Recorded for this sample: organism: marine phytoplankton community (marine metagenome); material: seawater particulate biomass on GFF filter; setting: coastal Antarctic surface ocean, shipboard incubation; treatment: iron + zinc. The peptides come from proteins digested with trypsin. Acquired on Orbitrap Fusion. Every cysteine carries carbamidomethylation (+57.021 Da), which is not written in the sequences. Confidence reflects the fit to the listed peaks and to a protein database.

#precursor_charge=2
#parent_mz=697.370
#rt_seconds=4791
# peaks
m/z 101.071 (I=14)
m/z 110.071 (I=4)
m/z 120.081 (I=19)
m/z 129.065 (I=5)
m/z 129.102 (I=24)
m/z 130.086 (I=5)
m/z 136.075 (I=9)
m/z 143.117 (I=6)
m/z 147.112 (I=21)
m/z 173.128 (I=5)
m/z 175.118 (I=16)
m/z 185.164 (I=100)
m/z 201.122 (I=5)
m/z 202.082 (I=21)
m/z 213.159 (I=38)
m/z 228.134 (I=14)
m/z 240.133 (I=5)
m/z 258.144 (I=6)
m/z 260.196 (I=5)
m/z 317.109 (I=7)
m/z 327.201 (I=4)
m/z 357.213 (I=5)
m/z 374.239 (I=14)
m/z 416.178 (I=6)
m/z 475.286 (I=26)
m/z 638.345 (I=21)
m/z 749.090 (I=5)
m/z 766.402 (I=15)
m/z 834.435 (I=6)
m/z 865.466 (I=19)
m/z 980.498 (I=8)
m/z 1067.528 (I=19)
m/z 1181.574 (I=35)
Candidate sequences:
  VLNSDVQYTNLK (0.99)
Bonds covered: 10 of 11; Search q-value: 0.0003
Fragment matches: y1 = 147.112; y2 = 260.196; y3 = 374.239; y4 = 475.286; y5 = 638.345; y6 = 766.402; y7 = 865.466; y8 = 980.498; y9 = 1067.528; y10 = 1181.574; b2 = 213.159; b3 = 327.201; y1-18 = 129.102; y1-17 = 130.086; y3-17 = 357.213; a2 = 185.164; int(NS) = 202.082; int(LN) = 228.134; int(NSD) = 317.109; int(NSDV) = 416.178; imm. Q = 101.071; imm. Y = 136.075